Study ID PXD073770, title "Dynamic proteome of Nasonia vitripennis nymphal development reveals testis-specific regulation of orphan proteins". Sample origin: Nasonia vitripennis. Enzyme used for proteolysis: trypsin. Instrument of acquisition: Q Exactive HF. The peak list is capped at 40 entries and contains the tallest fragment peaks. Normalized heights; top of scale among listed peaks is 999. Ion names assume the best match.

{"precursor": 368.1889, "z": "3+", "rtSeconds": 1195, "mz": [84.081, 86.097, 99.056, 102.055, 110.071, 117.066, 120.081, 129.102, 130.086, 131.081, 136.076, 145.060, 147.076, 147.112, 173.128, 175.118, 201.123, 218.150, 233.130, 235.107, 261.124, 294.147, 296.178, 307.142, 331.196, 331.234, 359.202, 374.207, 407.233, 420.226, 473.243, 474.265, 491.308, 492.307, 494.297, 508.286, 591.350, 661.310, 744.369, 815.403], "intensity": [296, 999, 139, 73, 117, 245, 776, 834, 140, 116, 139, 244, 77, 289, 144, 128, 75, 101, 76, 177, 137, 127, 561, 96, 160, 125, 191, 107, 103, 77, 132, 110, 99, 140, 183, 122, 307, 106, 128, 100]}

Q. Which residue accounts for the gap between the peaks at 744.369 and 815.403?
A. Gap: 71.034 | Match: alanine (A) | Residue mass: 71.037

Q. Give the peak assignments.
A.
147.112  y1 +K
331.196  y3 +PS
744.369  y6 +FEH
815.403  y7 +A
201.123  b2 +LS
129.102  y1-H2O
130.086  y1-NH3
173.128  a2
84.081  Imm-K-NH3
86.097  Imm-L/I
102.055  Imm-E
110.071  Imm-H
120.081  Imm-F

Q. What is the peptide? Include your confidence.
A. LSSAFEHPSK
Est. probability: 99%
Could also be: none